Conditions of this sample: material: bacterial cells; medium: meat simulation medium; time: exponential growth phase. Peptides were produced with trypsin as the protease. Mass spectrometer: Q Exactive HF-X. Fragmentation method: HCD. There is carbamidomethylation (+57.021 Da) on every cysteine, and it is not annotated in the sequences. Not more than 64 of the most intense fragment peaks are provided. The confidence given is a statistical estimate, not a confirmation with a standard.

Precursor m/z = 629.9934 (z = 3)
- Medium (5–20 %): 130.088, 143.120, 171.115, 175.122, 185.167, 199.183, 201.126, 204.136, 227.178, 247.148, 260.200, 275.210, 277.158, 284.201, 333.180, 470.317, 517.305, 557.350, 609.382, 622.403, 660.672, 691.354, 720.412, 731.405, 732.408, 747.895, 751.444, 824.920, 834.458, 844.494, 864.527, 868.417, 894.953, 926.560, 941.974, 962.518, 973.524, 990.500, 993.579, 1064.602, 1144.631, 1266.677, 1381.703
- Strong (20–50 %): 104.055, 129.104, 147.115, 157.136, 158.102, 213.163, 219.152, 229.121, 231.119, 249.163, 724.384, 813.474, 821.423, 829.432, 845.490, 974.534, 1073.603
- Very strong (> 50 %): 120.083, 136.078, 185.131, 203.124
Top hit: VFNGDVIFKN[+0.9840]GFSSDLK - medium, 65%
Measured neutral mass: 1886.958 Da
Labelled peaks: 120.083: immonium F; 129.104: y1-18; 130.088: y1-17; 147.115: y1; 219.152: a2; 247.148: b2; 260.200: y2; 821.423: y15^2; 868.417: y8; 894.953: y16^2